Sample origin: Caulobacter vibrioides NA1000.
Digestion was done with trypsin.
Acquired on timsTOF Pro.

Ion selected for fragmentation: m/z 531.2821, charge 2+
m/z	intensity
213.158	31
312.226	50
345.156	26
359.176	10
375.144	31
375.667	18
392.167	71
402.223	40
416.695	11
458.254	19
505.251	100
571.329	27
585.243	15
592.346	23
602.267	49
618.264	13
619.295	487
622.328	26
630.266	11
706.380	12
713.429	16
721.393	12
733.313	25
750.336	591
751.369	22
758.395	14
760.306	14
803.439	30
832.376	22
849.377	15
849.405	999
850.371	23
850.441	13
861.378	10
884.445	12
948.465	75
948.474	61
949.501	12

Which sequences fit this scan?
IVVMNLC(cam)GR (99%)

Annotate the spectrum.
213.158 [b2]; 312.226 [b3]; 345.156 [internal-VMN]; 375.144 [y3-NH3]; 375.667 [y6++]; 392.167 [y3]; 416.695 [y7-NH3++]; 505.251 [y4]; 602.267 [y5-NH3]; 619.295 [y5]; 733.313 [y6-NH3]; 750.336 [y6]; 832.376 [y7-NH3]; 849.405 [y7]; 948.474 [y8]

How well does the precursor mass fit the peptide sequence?
Taking 531.2834 as the calculated m/z, the error equals -2.4 ppm.